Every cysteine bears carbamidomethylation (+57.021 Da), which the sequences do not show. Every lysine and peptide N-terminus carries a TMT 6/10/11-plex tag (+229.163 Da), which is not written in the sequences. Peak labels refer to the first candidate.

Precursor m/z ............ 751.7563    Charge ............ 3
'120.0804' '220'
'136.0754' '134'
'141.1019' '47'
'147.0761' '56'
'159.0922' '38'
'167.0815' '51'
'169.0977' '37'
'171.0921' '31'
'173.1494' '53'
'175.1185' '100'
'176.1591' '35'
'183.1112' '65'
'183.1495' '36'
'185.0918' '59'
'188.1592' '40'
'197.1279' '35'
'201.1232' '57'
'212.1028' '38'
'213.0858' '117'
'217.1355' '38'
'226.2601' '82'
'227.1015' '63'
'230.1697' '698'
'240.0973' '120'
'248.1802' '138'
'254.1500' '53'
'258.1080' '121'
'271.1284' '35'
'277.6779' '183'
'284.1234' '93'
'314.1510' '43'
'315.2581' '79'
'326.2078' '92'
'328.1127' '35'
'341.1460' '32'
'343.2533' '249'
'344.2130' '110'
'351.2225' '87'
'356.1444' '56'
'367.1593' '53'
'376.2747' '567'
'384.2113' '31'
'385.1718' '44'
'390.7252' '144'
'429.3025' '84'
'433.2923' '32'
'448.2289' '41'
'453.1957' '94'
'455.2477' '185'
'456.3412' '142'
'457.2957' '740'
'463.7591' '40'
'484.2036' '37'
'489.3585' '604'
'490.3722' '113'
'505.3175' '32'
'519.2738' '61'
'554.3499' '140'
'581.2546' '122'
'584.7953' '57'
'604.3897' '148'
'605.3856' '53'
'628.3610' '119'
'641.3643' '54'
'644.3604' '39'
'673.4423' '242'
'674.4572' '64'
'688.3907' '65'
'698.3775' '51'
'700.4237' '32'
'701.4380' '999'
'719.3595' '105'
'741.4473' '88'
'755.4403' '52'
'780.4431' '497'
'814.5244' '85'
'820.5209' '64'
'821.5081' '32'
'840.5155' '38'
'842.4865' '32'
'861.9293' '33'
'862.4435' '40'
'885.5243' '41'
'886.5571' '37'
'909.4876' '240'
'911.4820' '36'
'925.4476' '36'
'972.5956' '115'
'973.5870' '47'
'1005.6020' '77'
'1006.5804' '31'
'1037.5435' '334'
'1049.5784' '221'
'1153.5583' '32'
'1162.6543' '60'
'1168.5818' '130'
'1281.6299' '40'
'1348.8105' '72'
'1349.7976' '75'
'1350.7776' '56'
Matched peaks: 701.4380 y4 | 457.2957 b2 | 230.1697 whole tag | 489.3585 y2 | 376.2747 y1 | 780.4431 b5 | 1037.5435 b7 | 909.4876 b6 | 604.3897 y3 | 554.3499 b3 | 1168.5818 b8 | 581.2546 PPEEQ internal | 258.1080 EQ internal | 240.0973 EQ-H2O internal | 213.0858 PD internal | 972.5956 y7 | 344.2130 b1 | 453.1957 PPEE internal | 351.2225 y4 2+ | 814.5244 y5 | 429.3025 a2 | 183.1112 IS-H2O internal | 227.1015 PE internal | 185.0918 PD-CO internal | 201.1232 IS internal | 356.1444 PEE internal | 484.2036 PEEQ internal
Best match: NLPPEEQMISALPDIK
Est. probability: 0.99
Mods: only the fixed ones | Formula: C95[13C]8H171N21[15N]2O30S | Theoretical neutral mass: 2252.2492 Da | Explained intensity: 56% | Cleavages seen: 13 of 15 | Residues the ladder does not order: P4-E5, S10-A11

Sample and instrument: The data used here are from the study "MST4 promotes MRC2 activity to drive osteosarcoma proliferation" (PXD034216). Species: Homo sapiens. The enzyme used for digestion was trypsin. Fragmentation by HCD; spectra measured on Orbitrap Fusion.